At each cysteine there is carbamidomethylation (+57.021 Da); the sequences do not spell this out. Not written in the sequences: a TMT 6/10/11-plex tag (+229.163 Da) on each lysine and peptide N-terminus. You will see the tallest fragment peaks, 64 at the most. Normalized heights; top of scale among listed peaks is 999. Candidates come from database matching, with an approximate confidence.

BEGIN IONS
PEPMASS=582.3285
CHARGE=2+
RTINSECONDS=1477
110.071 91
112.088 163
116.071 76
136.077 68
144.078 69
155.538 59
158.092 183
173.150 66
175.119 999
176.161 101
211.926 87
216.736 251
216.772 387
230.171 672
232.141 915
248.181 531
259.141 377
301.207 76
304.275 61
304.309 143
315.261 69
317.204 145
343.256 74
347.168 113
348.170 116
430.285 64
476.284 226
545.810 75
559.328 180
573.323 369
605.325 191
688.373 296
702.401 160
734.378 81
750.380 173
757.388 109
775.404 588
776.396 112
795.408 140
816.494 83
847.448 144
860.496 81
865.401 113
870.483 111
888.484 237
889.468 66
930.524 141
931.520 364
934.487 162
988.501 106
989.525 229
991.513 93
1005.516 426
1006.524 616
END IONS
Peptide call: SLEESITR - 0.99
Modifications: only the fixed ones
Precursor mass error: +2.4 ppm
Share of listed intensity explained: 47%
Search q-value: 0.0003
Species: Rattus norvegicus
Neutral mass: 1162.642 Da
Matched peaks: 112.088 [Imm-R-NH3] | 158.092 [y1-NH3] | 175.119 [y1] | 230.171 [whole tag] | 259.141 [y2-NH3] | 317.204 [b1] | 430.285 [b2] | 476.284 [y4] | 559.328 [b3] | 573.323 [p-H2O++] | 605.325 [y5] | 688.373 [b4] | 734.378 [y6] | 757.388 [b5-H2O] | 775.404 [b5] | 847.448 [y7] | 860.496 [a6] | 870.483 [b6-H2O] | 888.484 [b6] | 989.525 [b7]

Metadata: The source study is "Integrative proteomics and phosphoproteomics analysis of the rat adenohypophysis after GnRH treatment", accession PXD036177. Species sampled: Rattus norvegicus. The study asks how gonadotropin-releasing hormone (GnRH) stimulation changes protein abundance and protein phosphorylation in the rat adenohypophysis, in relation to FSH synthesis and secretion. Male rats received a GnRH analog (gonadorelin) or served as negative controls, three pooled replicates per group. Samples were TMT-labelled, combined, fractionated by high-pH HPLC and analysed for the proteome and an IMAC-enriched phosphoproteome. Conditions of this sample: material: adenohypophysis; multiplexed conditions: negative control and GnRH (gonadorelin) treated. Digestion: trypsin. Data were collected with HCD fragmentation on Q Exactive HF.